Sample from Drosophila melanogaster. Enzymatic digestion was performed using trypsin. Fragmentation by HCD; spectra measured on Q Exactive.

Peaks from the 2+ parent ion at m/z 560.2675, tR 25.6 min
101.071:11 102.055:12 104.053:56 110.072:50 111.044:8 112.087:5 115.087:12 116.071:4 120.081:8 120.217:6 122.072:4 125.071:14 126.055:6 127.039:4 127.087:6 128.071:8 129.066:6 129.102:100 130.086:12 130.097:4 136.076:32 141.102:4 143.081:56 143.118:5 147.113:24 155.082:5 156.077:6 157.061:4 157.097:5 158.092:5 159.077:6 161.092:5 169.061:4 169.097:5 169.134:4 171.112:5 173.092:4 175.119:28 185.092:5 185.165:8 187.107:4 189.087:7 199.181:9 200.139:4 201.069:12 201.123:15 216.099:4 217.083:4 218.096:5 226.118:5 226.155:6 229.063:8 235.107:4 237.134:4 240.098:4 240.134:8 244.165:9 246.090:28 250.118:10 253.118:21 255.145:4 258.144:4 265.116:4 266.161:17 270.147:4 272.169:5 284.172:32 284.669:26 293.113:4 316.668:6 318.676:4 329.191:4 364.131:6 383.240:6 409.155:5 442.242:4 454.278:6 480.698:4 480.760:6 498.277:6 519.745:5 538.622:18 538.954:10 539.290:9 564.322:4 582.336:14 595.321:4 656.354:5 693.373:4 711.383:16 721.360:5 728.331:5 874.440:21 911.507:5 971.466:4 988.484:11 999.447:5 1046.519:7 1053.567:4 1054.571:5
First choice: MNYEQAVHK
How sure: high, 99%
Alternatives: n/a
Modified residues: none
Mass error: +2.3 ppm
Matched intensity: 46%
Backbone bonds with an ion: 8 of 8
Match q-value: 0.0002
Neutral mass: 1118.520 Da
What each peak is: 101.071 = imm Q | 102.055 = imm E | 104.053 = imm M | 110.072 = imm H | 129.102 = y(1)-H2O | 130.086 = y(1)-NH3 | 136.076 = imm Y | 147.113 = y(1) | 218.096 = a(2) | 229.063 = b(2)-NH3 | 246.090 = b(2) | 266.161 = y(2)-H2O | 284.172 = y(2) | 383.240 = y(3) | 409.155 = b(3) | 454.278 = y(4) | 582.336 = y(5) | 693.373 = y(6)-H2O | 711.383 = y(6) | 874.440 = y(7) | 971.466 = y(8)-NH3 | 988.484 = y(8)